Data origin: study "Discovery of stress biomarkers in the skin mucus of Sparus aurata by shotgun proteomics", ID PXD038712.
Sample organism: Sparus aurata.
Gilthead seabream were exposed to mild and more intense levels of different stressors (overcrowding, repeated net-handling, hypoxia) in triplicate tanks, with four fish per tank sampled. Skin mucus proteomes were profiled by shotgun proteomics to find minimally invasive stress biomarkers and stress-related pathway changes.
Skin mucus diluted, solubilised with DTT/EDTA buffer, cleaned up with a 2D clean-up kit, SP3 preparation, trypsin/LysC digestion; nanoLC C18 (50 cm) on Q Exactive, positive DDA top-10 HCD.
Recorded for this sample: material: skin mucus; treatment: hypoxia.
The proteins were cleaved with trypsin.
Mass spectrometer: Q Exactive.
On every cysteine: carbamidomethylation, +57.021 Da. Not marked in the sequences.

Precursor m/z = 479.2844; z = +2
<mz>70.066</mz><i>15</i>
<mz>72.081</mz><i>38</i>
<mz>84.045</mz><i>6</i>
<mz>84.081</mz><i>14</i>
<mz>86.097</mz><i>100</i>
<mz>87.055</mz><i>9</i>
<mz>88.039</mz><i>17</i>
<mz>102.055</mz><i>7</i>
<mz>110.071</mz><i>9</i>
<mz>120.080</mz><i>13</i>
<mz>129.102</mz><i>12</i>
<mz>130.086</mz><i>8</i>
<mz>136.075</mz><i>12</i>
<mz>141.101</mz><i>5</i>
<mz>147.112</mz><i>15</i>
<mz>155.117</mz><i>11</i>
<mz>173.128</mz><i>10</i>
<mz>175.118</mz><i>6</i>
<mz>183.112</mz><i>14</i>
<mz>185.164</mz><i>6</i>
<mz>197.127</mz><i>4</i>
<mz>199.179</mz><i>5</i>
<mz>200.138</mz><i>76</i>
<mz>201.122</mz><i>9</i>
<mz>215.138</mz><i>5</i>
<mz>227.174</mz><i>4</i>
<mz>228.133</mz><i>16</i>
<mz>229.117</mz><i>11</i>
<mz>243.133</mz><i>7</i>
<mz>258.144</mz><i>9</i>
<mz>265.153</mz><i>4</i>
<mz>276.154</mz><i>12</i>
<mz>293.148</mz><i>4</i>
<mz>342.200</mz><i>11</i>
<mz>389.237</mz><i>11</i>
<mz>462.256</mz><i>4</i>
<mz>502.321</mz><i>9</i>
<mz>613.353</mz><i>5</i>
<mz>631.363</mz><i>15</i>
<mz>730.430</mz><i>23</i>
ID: NLVELLEK
Chance of being right: 0.99
Mods: none | Formula: C43H76N10O14 | Intensity explained: 76% | Bonds covered: 6 of 7 | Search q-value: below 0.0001 | Source protein: Uncharacterized LOC115588455 (LOC115588455, A0A671TVD5) | Protein's organism: Sparus aurata | Neutral mass: 956.554 Da | Residues the ladder does not order: N1-L2
Peaks accounted for: y1 at 147.112 | y2 at 276.154 | y3 at 389.237 | y4 at 502.321 | y5 at 631.363 | y6 at 730.430 | b2 at 228.133 | y1-H2O at 129.102 | y1-NH3 at 130.086 | y2-H2O at 258.144 | y5-H2O at 613.353 | a1 at 87.055 | a2 at 200.138 | int(LL-CO) at 199.179 | int(VE-CO) at 201.122 | int(EL-CO) at 215.138 | int(LL) at 227.174 | int(VE) at 229.117 | int(EL) at 243.133 | int(LVE) at 342.200 | imm. V at 72.081 | imm. E-H2O at 84.045 | imm. K-NH3 at 84.081 | imm. L/I at 86.097 | imm. E at 102.055